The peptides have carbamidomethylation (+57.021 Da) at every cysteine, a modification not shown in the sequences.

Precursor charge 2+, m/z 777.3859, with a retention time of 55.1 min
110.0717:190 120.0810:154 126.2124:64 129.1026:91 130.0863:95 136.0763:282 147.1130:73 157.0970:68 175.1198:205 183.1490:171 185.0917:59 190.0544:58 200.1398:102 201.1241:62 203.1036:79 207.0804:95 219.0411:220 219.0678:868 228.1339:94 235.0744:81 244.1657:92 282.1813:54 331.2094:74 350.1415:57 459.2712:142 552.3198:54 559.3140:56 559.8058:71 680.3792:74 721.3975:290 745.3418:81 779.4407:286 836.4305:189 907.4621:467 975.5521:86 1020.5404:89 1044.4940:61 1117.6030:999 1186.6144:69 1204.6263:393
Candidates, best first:
- TTM[Oxidation]SPIADYVQGVR 99%
Chemical formula: C66H108N18O23S
Calculated monoisotopic mass: 1552.7555 Da
Bond coverage: 10 of 13
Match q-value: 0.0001
Observed mass: 1552.757 Da
Residues whose order the peaks leave open: Y9-V10, G12-V13
Peak annotations: {"1117.6030": "y10", "907.4621": "y8", "1204.6263": "y11", "721.3975": "y6", "136.0763": "immonium Y", "175.1198": "y1", "836.4305": "y7", "459.2712": "y4", "200.1398": "int(VQ-CO)", "207.0804": "int(M[Oxidation]S-CO)", "228.1339": "int(VQ)", "129.1026": "int(GV-CO)", "1020.5404": "y9", "235.0744": "int(M[Oxidation]S)", "203.1036": "b2", "331.2094": "y3", "1186.6144": "y11-H2O", "157.0970": "int(GV)", "185.0917": "b2-H2O", "350.1415": "b3", "559.3140": "y10^2", "282.1813": "int(PIA)"}

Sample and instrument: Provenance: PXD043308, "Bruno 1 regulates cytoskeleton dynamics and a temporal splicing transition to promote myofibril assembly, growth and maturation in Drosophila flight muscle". Sample from Drosophila melanogaster. The sample: material: flight muscle. Digestion: trypsin. Acquisition details: instrument Q Exactive HF, fragmentation HCD.